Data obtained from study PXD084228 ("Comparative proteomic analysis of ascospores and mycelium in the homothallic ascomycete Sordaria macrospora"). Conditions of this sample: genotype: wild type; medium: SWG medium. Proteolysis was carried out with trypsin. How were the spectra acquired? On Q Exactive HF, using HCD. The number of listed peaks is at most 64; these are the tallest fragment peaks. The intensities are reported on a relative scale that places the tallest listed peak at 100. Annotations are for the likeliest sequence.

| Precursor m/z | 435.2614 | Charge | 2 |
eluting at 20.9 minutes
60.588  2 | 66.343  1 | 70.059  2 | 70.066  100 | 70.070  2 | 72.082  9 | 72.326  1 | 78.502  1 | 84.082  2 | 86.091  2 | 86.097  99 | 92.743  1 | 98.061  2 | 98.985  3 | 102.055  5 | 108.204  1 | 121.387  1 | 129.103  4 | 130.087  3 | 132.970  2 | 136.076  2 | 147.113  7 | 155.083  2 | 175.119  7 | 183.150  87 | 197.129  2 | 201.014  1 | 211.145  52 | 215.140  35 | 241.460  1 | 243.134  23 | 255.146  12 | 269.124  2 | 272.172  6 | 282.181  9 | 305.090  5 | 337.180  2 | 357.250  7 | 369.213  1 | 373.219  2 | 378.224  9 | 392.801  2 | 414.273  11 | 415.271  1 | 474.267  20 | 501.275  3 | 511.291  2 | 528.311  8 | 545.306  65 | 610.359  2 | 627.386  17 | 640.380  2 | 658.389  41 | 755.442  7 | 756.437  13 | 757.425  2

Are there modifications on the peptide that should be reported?
None to report.

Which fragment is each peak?
mz,ion
70.066,P immonium
86.097,L/I immonium
183.150,PI-CO internal
211.145,PI internal
215.140,a2
243.134,b2
627.386,y6
756.437,y7
414.273,y4
72.082,V immonium
528.311,y5
147.113,y1
357.250,y3
102.055,E immonium
129.103,y1-H2O
130.087,y1-NH3
84.082,K-NH3 immonium
269.124,NGP internal
155.083,GP internal
511.291,y5-NH3
610.359,y6-NH3

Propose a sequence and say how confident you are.
* LEVNGPIK | 99%